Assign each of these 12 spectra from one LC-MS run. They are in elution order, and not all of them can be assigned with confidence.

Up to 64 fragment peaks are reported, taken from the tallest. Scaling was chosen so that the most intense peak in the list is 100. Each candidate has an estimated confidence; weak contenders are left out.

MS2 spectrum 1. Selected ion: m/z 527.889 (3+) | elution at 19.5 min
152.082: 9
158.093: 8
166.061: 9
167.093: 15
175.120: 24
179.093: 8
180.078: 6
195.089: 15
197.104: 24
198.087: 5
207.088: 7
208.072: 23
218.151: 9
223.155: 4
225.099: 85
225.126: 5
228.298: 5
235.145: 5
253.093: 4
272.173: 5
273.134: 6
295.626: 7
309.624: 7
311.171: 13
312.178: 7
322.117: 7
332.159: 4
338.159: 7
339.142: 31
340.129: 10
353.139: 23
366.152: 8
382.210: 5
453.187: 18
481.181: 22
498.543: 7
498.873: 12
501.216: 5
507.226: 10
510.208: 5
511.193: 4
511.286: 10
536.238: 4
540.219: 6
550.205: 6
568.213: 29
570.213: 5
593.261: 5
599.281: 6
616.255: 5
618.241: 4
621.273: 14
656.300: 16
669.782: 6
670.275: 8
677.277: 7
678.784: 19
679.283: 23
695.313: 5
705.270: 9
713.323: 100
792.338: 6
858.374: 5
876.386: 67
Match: SHDGGGGHYGGSYSSR picked at isotope +1 [99%]
PTMs: none; Bonds covered: 10 of 15; Protein match: Zinc finger protein on ecdysone puffs (A0A8R2APL5); Protein's organism: Bombyx mori; Observed mass: 1580.645 Da (M+1 peak)
Peak identities:
- y1-NH3, 158.093
- int. GH-CO, 167.093
- y1, 175.120
- int. GH, 195.089
- a2, 197.104
- b2-H2O, 207.088
- b2, 225.099
- int. HD, 253.093
- b3-H2O, 322.117
- y3-NH3, 332.159
- b3, 340.129
- b8^2+, 353.139
- y15^3+, 498.543
- y15^3+ iso1, 498.873
- y9^2+, 507.226
- b6, 511.193
- a7, 540.219
- b7-H2O, 550.205
- b7, 568.213
- y5, 599.281
- y13^2+, 621.273
- y6, 656.300
- y14-H2O^2+, 669.782
- y14-NH3^2+, 670.275
- a8, 677.277
- y14^2+, 678.784
- y14^2+ iso1, 679.283
- y7-H2O, 695.313
- b8, 705.270
- y7, 713.323
- y8-H2O, 858.374
- y8, 876.386

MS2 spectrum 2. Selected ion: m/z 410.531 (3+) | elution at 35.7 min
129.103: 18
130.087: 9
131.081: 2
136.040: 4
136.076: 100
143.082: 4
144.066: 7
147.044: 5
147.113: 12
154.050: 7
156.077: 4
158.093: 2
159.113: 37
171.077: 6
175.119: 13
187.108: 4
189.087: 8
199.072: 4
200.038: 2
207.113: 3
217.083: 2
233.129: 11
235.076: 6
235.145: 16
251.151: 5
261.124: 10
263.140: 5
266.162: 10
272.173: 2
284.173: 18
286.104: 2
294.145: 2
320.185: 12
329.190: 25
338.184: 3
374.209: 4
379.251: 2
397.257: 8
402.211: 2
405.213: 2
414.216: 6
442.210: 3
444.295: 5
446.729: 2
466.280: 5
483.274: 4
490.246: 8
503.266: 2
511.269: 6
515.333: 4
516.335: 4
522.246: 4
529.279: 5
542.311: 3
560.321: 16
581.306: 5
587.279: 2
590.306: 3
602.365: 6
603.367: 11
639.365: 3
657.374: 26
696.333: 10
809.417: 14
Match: SVSM[Oxidation]LDDKYR [90%]
PTMs: oxidation on M4; Bonds covered: 7 of 9; Protein match: Apolipophorin protein (I, G1UIS8); Protein's organism: Bombyx mori; Observed mass: 1228.571 Da
Peak identities:
- imm(Y), 136.076
- y1-NH3, 158.093
- a2, 159.113
- y1, 175.119
- b2, 187.108
- y2, 338.184
- y6^2+, 405.213
- y3, 466.280
- y8-CH4SO^2+, 490.246
- y8^2+, 522.246
- y4, 581.306
- y5, 696.333
- y6, 809.417

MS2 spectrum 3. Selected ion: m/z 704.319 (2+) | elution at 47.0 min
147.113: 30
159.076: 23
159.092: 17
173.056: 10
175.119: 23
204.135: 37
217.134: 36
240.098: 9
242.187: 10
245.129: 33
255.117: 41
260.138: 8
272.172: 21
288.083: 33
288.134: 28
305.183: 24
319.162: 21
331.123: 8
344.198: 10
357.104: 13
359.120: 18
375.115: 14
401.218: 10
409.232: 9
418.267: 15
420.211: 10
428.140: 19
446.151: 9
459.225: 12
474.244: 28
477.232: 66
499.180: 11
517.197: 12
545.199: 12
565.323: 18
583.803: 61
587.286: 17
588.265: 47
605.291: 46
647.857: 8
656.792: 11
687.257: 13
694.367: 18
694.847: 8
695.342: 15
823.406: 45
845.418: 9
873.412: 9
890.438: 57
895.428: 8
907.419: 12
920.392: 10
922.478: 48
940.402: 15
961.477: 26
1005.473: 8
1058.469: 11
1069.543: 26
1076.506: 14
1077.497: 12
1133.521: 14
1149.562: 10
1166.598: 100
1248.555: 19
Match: ASN[Deamidated]GDAWVQGTDGK picked at isotope +1 [90%]
PTMs: deamidation on N3; Bonds covered: 11 of 13; Protein match: Heat shock protein 70-5 (101742213, I6XKQ0); Protein's organism: Bombyx mori; Observed mass: 1406.623 Da (M+1 peak)
Peak identities:
- y1, 147.113
- b2, 159.076
- imm(W), 159.092
- y2, 204.135
- int. N[Deamidated]GD, 288.083
- y3, 319.162
- b4, 331.123
- int. N[Deamidated]GDA, 359.120
- int. SN[Deamidated]GD, 375.115
- y4, 420.211
- b5-H2O, 428.140
- b5, 446.151
- y5-H2O, 459.225
- y5, 477.232
- b6-H2O, 499.180
- b6, 517.197
- y6-H2O, 587.286
- y6-NH3, 588.265
- y6, 605.291
- y8-NH3, 873.412
- y8, 890.438
- y9, 961.477
- y10, 1076.506
- y11, 1133.521
- y12, 1248.555

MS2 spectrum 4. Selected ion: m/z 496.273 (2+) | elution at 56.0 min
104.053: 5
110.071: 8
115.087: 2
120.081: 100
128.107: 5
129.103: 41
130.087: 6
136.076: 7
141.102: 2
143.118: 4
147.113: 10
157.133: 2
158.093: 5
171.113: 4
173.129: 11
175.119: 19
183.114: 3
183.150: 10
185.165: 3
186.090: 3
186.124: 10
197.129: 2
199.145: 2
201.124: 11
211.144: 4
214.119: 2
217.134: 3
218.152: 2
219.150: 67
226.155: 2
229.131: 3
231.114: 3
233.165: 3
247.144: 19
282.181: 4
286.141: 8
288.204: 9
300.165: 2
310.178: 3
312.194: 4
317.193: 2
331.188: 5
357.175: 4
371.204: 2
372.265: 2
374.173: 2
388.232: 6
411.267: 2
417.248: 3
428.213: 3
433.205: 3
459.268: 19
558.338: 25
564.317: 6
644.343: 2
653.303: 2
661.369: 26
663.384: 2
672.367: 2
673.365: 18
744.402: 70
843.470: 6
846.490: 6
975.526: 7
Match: FVADVAAAAR picked at isotope +1 [99%]
PTMs: none; Bonds covered: 8 of 9; Protein match: sphinganine-1-phosphate aldolase (A0A8R2QXT7); Protein's organism: Bombyx mori; Observed mass: 990.531 Da (M+1 peak)
Peak identities:
- imm(F), 120.081
- int. VA-CO, 143.118
- y1-NH3, 158.093
- int. VA, 171.113
- y1, 175.119
- int. AAA, 214.119
- a2, 219.150
- b2-H2O, 229.131
- b2, 247.144
- int. VAD, 286.141
- y3, 317.193
- int. ADVA, 357.175
- y4-NH3, 371.204
- y4, 388.232
- b4, 433.205
- y5, 459.268
- y6, 558.338
- y7, 673.365
- y8, 744.402
- y9, 843.470

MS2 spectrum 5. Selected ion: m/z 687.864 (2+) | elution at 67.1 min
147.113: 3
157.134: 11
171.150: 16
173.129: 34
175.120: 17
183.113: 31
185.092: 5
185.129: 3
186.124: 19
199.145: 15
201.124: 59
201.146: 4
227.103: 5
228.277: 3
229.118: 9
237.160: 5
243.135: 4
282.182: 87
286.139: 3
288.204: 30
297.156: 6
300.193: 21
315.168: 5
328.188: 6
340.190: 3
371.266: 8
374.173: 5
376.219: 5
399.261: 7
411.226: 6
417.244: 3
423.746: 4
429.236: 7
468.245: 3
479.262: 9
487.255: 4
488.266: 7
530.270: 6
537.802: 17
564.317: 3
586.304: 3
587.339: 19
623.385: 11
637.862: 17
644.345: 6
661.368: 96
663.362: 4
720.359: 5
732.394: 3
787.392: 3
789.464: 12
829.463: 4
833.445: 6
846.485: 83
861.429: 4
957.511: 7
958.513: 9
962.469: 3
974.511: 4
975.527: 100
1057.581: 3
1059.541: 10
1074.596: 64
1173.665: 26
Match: AIQSLEDQLTQK picked at isotope +1 [15%]; alternatively TTLPELGGDASSVK [10%]; alternatively AIQ[Deamidated]SLEDQLTQK [10%]; alternatively something unlisted [65%]
Observed mass: 1373.713 Da (M+1 peak)
Peak identities, assuming the first:
- y1, 147.113
- a2, 157.134
- b2, 185.129
- y3, 376.219
- y10-H2O^2+, 586.304
- y6, 732.394
- y7, 861.429
- y8, 974.511

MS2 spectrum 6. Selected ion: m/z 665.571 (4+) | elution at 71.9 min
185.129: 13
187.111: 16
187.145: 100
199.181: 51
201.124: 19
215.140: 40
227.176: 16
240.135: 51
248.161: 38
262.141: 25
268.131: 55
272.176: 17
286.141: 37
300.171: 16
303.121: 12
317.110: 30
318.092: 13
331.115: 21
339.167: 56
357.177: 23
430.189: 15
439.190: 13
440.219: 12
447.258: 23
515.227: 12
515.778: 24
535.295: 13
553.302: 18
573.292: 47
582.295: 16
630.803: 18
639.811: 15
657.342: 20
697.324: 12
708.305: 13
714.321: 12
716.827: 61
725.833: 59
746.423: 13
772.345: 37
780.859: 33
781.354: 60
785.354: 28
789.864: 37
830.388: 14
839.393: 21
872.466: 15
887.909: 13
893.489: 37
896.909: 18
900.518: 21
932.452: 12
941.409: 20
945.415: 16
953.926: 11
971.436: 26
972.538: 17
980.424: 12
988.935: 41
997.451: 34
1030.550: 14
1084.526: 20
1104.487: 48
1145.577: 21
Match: unknown
Observed mass: 2658.255 Da

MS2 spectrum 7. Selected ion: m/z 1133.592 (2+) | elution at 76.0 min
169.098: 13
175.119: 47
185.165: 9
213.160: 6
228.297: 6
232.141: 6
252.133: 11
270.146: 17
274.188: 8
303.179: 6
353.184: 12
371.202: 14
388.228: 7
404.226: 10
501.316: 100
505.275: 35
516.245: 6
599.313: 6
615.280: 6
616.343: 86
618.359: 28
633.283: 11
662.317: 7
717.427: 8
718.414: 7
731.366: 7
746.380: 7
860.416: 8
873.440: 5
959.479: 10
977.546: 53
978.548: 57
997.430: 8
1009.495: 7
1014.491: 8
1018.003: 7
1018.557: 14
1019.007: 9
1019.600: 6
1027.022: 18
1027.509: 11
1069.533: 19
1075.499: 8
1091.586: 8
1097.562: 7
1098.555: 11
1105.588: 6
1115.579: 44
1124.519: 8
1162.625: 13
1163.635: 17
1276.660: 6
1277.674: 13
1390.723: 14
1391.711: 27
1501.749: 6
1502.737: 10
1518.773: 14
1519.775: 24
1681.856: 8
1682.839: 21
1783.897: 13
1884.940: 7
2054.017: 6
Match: VLPATTYQNNGQPYVITTQR picked at isotope +2 [75%]; alternatively VLPATTYQN[Deamidated]NGQPYVITTQR picked at isotope +1 [15%]; alternatively VLPATTYQNN[Deamidated]GQPYVITTQR picked at isotope +1 [5%]; alternatively VLPATTYQ[Deamidated]NNGQPYVITTQR picked at isotope +1 [5%]
Observed mass: 2265.169 Da (M+2 peak)
Peak identities, assuming the first:
- y1, 175.119
- a2, 185.165
- b2, 213.160
- int. PAT-H2O, 252.133
- int. PAT, 270.146
- y2, 303.179
- y3, 404.226
- y4, 505.275
- y5, 618.359
- int. PATTYQ, 662.317
- y6, 717.427
- y8, 977.546
- y8 iso1, 978.548
- y18-NH3^2+, 1018.003
- y10, 1162.625
- y10 iso1, 1163.635
- y11, 1276.660
- y12, 1390.723
- y13-NH3, 1501.749
- y13, 1518.773
- y13 iso1, 1519.775

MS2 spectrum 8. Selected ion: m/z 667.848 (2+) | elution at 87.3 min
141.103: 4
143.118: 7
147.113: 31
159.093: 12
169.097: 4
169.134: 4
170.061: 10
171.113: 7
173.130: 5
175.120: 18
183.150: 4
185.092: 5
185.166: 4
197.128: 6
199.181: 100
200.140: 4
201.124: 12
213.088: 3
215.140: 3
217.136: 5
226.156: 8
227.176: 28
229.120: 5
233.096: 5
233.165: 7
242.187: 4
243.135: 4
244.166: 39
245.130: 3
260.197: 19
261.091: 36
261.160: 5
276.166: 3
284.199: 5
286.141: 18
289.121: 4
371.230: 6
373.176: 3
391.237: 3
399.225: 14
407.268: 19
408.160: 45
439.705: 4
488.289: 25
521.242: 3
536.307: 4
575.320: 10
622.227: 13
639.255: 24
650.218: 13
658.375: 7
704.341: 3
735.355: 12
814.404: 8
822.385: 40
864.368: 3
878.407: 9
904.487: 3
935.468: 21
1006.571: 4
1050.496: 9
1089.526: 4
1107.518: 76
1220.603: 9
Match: LLGDISC[Carbamidomethyl]SPFPK picked at isotope +1 [99%]
PTMs: carbamidomethylation on C7; Bonds covered: 11 of 11; Protein match: NEDD8-activating enzyme E1 regulatory subunit (101736100, A0A8R2ANG8); Protein's organism: Bombyx mori; Observed mass: 1333.681 Da (M+1 peak)
Peak identities:
- int. LG-CO, 143.118
- y1, 147.113
- int. LG, 171.113
- int. IS-CO, 173.130
- int. SP, 185.092
- a2, 199.181
- int. IS, 201.124
- int. PF-CO, 217.136
- y2-H2O, 226.156
- b2, 227.176
- int. DI, 229.120
- y2, 244.166
- int. PF, 245.130
- b3, 284.199
- int. LGD, 286.141
- a4, 371.230
- int. GDIS, 373.176
- y3, 391.237
- b4, 399.225
- y4, 488.289
- y5, 575.320
- y6, 735.355
- y7, 822.385
- y8, 935.468
- y9, 1050.496
- y10, 1107.518
- y11, 1220.603

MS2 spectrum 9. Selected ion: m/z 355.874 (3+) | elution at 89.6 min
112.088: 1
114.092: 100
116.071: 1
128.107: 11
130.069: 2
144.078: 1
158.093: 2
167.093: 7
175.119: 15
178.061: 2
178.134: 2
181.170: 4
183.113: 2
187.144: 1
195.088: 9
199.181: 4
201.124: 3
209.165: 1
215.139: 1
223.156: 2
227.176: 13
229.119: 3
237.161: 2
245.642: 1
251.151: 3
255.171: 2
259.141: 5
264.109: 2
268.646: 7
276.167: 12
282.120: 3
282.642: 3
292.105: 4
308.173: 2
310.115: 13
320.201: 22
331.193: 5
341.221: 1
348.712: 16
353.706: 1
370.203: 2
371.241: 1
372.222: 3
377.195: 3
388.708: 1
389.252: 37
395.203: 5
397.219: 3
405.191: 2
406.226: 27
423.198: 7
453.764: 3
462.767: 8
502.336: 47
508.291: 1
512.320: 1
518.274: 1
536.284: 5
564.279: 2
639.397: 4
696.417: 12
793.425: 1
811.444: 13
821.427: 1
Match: [Acetyl]-VLDGHLLTR [85%]; alternatively something unlisted [15%]
PTMs: acetylation on the N-terminus; Bonds covered: 8 of 8; Observed mass: 1064.600 Da
Peak identities:
- imm(R-NH3), 112.088
- a1, 114.092
- y1-NH3, 158.093
- int. GH-CO, 167.093
- y1, 175.119
- int. LT-CO, 187.144
- int. GH, 195.088
- int. LD-CO, 201.124
- int. LT, 215.139
- int. HL-CO, 223.156
- a2, 227.176
- int. LD, 229.119
- b2-H2O, 237.161
- int. HL, 251.151
- b2, 255.171
- y2-NH3, 259.141
- y2, 276.167
- b5^2+, 282.642
- int. GHL, 308.173
- int. DGH, 310.115
- y5^2+, 320.201
- y6^2+, 348.712
- y3-H2O, 371.241
- y3-NH3, 372.222
- y3, 389.252
- y7-H2O^2+, 397.219
- y7^2+, 406.226
- int. LDGH, 423.198
- y8-H2O^2+, 453.764
- y8^2+, 462.767
- y4, 502.336
- a5, 536.284
- b5, 564.279
- y5, 639.397
- y6, 696.417
- y7, 811.444

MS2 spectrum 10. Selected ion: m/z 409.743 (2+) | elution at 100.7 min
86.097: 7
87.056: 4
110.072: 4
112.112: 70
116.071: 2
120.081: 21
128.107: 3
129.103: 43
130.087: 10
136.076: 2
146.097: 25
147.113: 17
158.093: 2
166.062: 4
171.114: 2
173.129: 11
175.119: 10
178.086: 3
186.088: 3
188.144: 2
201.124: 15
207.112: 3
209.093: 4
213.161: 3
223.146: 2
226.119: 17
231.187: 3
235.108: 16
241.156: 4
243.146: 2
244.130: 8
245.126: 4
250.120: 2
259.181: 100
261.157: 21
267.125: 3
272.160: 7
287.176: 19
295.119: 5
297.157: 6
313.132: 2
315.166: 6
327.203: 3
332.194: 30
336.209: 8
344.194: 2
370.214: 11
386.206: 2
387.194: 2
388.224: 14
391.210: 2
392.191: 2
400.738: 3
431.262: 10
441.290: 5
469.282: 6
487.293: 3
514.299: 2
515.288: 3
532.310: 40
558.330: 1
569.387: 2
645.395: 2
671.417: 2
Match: [Delta:H(2)C(2)]-FLTVANK [85%]; alternatively something unlisted [15%]
PTMs: an acetaldehyde adduct on the N-terminus; Bonds covered: 6 of 6; Protein match: Chymotrypsin inhibitor CI-8A (Q967V9); Protein's organism: Bombyx mori; Observed mass: 817.471 Da
Peak identities:
- imm(L/I), 86.097
- imm(N), 87.056
- imm(F), 120.081
- y1-H2O, 129.103
- y1-NH3, 130.087
- a1, 146.097
- y1, 147.113
- int. AN-CO, 158.093
- int. VA, 171.114
- int. TV-CO, 173.129
- int. AN, 186.088
- int. TV, 201.124
- y2-H2O, 243.146
- y2-NH3, 244.130
- a2, 259.181
- y2, 261.157
- int. TVA, 272.160
- b2, 287.176
- y3-NH3, 315.166
- y3, 332.194
- b3-H2O, 370.214
- int. TVAN, 386.206
- b3, 388.224
- parent-H2O^2+, 400.738
- y4, 431.262
- b4-H2O, 469.282
- b4, 487.293
- y5-H2O, 514.299
- y5-NH3, 515.288
- y5, 532.310
- b5, 558.330
- y6, 645.395

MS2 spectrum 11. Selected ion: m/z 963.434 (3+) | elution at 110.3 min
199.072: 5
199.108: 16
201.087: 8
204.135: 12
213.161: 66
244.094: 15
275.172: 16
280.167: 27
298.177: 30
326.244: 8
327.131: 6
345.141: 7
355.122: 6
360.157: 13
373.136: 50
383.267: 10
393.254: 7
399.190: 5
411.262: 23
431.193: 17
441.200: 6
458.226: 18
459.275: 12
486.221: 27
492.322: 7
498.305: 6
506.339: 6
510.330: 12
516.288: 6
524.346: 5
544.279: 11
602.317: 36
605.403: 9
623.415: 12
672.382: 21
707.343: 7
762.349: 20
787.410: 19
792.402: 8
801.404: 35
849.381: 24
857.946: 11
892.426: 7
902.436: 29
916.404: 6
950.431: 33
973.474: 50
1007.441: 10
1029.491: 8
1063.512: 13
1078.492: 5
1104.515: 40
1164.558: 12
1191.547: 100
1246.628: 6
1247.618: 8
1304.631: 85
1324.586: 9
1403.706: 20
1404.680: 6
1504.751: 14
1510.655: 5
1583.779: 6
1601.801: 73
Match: N[Deamidated]GAEIPFDALYNADAC[Carbamidomethyl]TLTSC[Carbamidomethyl]PTEAGK picked at isotope +1 [90%]
PTMs: deamidation on N1, carbamidomethylation on C16 and carbamidomethylation on C21; Bonds covered: 15 of 26; Observed mass: 2887.280 Da (M+1 peak)
Peak identities:
- y2, 204.135
- b3, 244.094
- y3, 275.172
- a4, 345.141
- b4-H2O, 355.122
- int. PFD, 360.157
- b4, 373.136
- int. PTEA, 399.190
- int. PFDA, 431.193
- a5, 458.226
- b5, 486.221
- int. PFDAL, 544.279
- y6, 602.317
- int. PFDALY, 707.343
- y7, 762.349
- y8, 849.381
- b9, 916.404
- y9, 950.431
- b10, 1029.491
- y10, 1063.512
- y11, 1164.558
- y12, 1324.586
- y14, 1510.655

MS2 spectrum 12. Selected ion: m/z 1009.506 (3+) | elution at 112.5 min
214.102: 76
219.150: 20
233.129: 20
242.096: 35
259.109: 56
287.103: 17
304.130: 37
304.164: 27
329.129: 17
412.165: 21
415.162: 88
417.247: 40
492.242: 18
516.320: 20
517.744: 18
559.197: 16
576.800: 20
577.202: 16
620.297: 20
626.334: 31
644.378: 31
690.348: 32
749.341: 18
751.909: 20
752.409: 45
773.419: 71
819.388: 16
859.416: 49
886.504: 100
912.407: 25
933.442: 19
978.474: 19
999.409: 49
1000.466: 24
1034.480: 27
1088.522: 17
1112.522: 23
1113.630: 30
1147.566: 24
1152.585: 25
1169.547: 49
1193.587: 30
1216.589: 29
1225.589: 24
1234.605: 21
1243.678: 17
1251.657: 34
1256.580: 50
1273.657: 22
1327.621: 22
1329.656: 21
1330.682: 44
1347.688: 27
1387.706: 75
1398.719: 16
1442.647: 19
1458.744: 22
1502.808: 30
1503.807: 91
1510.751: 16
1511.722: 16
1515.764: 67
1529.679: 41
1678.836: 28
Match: KFDEAVENTISLYGAGGC[Carbamidomethyl]NIIEQVIER picked at isotope +1 [99%]
PTMs: carbamidomethylation on C18; Bonds covered: 19 of 26; Observed mass: 3025.496 Da (M+1 peak)
Peak identities:
- y2, 304.164
- y3, 417.247
- y4, 516.320
- b9^2+, 517.744
- y5, 644.378
- b6, 690.348
- y6, 773.419
- b7, 819.388
- y7, 886.504
- b8, 933.442
- b9, 1034.480
- y9, 1113.630
- b10, 1147.566
- b11-H2O, 1216.589
- b11, 1234.605
- y10, 1273.657
- y11, 1330.682
- b12, 1347.688
- y12, 1387.706
- y13, 1458.744
- b13, 1510.751
- y14, 1515.764
- y15, 1678.836

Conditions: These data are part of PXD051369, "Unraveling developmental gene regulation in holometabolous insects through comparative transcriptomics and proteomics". The analysed material came from Bombyx mori. Sample conditions: material: whole animal; time: pupa, day 3 post-pupation; stage: pupa. Proteins were digested with trypsin. Measured on Orbitrap Exploris 480 (HCD).